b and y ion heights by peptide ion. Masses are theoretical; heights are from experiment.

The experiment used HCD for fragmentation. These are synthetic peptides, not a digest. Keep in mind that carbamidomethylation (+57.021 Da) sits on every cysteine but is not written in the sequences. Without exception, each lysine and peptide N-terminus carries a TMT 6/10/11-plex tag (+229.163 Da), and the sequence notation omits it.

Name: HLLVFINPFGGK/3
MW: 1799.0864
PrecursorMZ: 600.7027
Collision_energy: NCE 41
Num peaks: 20
240.660 5 b2(2+)
297.202 26 b3(2+)
319.197 2 y4(2+)
346.736 25 b4(2+)
367.229 43 b1
367.724 8 y5(2+)
376.276 18 y1
420.271 3 b5(2+)
433.297 25 y2
480.313 70 b2
490.319 100 y3
582.361 1 b8(2+)
593.397 95 b3
637.387 49 y4
692.466 87 b4
734.440 57 y5
839.534 38 b5
848.483 7 y6
952.618 5 b6
1066.661 5 b7

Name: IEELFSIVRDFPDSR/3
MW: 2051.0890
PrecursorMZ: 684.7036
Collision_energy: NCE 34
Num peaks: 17
175.119 4 y1
262.151 100 y2
343.254 3 b1
472.297 2 b2
474.231 2 y4
601.339 4 b3
621.299 8 y5
658.892 2 b9(2+)
714.424 4 b4
716.406 14 b10(2+)
726.386 2 y12(2+)
736.326 2 y6
789.940 3 b11(2+)
855.428 2 y14(2+)
861.492 2 b5
895.980 54 b13(2+)
939.496 2 b14(2+)

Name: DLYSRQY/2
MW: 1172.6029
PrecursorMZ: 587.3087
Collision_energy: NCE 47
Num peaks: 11
182.081 16 y1
310.140 4 y2
345.197 100 b1
432.742 11 b5(2+)
458.281 89 b2
466.241 7 y3
553.273 12 y4
621.345 51 b3
708.377 20 b4
716.336 8 y5
829.420 30 y6

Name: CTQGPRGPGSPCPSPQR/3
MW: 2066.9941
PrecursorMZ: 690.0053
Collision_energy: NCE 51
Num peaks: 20
175.119 100 y1
303.178 7 y2
390.201 92 b1
400.230 33 y3
465.245 15 b6(2+)
487.262 10 y4
491.249 49 b2
493.756 4 b7(2+)
542.282 3 b8(2+)
570.793 17 b9(2+)
584.315 28 y5
614.309 11 b10(2+)
619.307 48 b3
676.329 45 b4
744.346 8 y6
773.381 8 b5
841.398 11 y7
985.452 3 y9
1082.505 4 y10
1139.526 3 y11

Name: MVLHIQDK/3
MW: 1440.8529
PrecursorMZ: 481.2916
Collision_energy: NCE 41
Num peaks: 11
246.155 1 y2(2+)
355.715 6 b4(2+)
361.211 36 b1
376.276 43 y1
435.256 1 y5(2+)
460.279 86 b2
491.303 25 y2
573.363 100 b3
619.361 30 y3
710.422 10 b4
732.445 10 y4

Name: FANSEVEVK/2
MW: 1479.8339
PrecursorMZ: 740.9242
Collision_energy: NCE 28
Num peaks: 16
376.276 100 y1
377.239 77 b1
448.276 58 b2
475.344 79 y2
562.319 38 b3
604.387 50 y3
649.351 20 b4
703.455 52 y4
778.393 67 b5
832.498 24 y5
877.462 34 b6
919.530 30 y6
1006.504 56 b7
1033.573 31 y7
1104.610 50 y8
1105.573 49 b8

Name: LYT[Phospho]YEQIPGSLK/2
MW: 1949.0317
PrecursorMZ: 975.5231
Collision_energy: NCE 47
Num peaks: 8
343.254 100 b1
376.276 51 y1
489.360 11 y2
506.318 26 b2
576.392 7 y3
633.413 8 y4
730.466 46 y5
843.550 2 y6

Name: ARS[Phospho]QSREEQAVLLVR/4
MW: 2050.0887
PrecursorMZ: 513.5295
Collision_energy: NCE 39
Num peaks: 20
175.119 76 y1
229.158 9 b2(2+)
274.187 18 y2
301.207 9 b1
312.657 8 b3(2+)
332.504 7 b6(3+)
387.271 48 y3
418.533 11 b8(3+)
461.219 21 b9(3+)
484.898 17 b10(3+)
500.355 100 y4
599.424 32 y5
627.295 10 b8(2+)
650.373 8 y11(2+)
670.461 16 y6
691.325 14 b9(2+)
714.402 13 y12(2+)
726.843 14 b10(2+)
776.378 8 b11(2+)
798.520 7 y7

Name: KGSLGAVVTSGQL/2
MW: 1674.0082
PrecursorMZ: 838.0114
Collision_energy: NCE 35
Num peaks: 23
132.102 1 y1
260.160 3 y2
317.182 3 y3
404.214 1 y4
486.816 71 b6(2+)
505.262 2 y5
536.350 100 b7(2+)
585.884 58 b8(2+)
587.428 6 b1
636.408 23 b9(2+)
644.450 1 b2
679.924 5 b10(2+)
708.435 5 b11(2+)
731.482 3 b3
772.464 7 b12(2+)
844.566 4 b4
901.587 6 b5
972.624 19 b6
1071.693 19 b7
1170.761 10 b8
1271.809 3 b9
1358.841 1 b10
1415.862 2 b11

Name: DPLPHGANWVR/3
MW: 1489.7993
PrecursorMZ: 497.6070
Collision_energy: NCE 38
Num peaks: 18
175.119 19 y1
274.187 2 y2
345.197 68 b1
395.226 5 b5(2+)
420.217 24 y7(2+)
423.737 6 b6(2+)
442.250 46 b2
459.256 3 b7(2+)
468.744 9 y8(2+)
516.277 7 b8(2+)
555.334 100 b3
574.310 7 y4
609.317 2 b9(2+)
645.347 11 y5
652.387 2 b4
702.368 75 y6
839.427 24 y7
936.480 15 y8